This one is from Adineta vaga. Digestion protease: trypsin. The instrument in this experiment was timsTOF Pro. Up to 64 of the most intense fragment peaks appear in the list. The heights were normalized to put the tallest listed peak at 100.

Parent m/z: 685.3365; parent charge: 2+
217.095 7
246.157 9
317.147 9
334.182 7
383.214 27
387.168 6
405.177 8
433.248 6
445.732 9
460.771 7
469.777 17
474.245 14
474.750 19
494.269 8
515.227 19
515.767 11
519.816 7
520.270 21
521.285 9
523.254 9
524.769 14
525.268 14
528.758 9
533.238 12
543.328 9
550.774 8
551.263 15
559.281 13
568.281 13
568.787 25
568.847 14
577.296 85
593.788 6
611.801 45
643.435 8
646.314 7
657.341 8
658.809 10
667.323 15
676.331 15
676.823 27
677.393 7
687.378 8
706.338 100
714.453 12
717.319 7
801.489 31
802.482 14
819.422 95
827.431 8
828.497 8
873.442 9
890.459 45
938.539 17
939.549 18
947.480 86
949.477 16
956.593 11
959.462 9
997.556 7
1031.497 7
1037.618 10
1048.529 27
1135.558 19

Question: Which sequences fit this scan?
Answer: FSSTGALEGHHAR, 99%

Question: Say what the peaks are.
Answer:
- b2-H2O+, 217.10
- y2+, 246.16
- int STGA, 317.15
- y3+, 383.21
- b4-H2O+, 405.18
- y8++, 445.73
- y9++, 474.25
- y10-H2O++, 515.77
- y4+, 520.27
- y10++, 524.77
- y10++ iso1, 525.27
- b6-H2O+, 533.24
- y11-H2O++, 559.28
- y11++, 568.28
- y5+, 577.30
- y12++, 611.80
- b7-H2O+, 646.31
- parent-H2O++, 676.33
- parent-NH3++, 676.82
- y6+, 706.34
- y7+, 819.42
- y8-NH3+, 873.44
- y8+, 890.46
- y9+, 947.48
- y10-NH3+, 1031.50
- y10+, 1048.53
- y11+, 1135.56

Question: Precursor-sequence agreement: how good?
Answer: A theoretical m/z of 685.3340 puts the error at +3.6 ppm.